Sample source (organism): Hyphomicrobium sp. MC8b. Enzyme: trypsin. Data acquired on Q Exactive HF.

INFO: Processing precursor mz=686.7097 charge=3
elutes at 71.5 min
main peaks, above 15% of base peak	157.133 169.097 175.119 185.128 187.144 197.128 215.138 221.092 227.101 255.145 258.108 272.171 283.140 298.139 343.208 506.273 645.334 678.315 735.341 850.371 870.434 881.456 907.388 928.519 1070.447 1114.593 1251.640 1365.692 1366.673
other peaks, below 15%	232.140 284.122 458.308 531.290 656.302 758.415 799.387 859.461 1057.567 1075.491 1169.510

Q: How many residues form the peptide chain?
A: 19 residues.

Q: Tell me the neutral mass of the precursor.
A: 2057.107 Da, obtained as 3 × (m/z − 1.00728).

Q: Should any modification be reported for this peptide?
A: No reportable modification.

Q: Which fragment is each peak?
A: 175.119 = y1 +R, 232.140 = y2 +G, 458.308 = y4 +II, 928.519 = y8, 1057.567 = y9 +E, 1114.593 = y10 +G, 1251.640 = y11 +H, 1365.692 = y12 +N, 185.128 = b2 +AI, 157.133 = a2, 283.140 = int(PAN)

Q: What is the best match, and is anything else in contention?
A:
* AIIPANINHGELEPMIIGR (prob. 99%)